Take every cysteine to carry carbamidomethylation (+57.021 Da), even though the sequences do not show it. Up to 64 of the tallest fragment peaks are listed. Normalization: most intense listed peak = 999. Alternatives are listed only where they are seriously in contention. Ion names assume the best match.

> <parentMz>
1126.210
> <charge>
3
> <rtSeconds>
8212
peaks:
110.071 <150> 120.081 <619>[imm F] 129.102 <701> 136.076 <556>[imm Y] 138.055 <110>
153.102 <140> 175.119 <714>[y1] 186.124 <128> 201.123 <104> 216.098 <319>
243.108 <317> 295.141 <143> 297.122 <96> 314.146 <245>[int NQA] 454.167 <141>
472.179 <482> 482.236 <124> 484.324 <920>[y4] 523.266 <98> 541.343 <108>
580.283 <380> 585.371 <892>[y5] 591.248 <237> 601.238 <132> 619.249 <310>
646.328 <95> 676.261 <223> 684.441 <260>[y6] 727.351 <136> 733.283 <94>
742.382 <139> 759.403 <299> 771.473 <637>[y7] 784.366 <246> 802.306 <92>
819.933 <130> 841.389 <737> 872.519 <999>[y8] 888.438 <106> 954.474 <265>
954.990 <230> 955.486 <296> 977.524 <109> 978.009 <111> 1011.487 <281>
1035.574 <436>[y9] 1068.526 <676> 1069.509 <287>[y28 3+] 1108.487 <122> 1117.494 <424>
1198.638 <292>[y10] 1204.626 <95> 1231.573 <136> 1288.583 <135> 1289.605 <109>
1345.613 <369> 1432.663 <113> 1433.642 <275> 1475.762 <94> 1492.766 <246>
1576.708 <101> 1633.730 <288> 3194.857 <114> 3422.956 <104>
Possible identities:
* [Acetyl]-KNQAFIEMNTEEAANTMVNYYTSVTPVLR - 0.90
PTMs: acetylation on the N-terminus
Calculated monoisotopic mass: 3375.6115 Da
Matched intensity: 38%
Bonds covered: 9 of 28
Precursor neutral mass: 3375.608 Da
Order taken from the database: N2-N19, P26-L28

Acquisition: The biological material was derived from Homo sapiens. The data were collected using HCD fragmentation.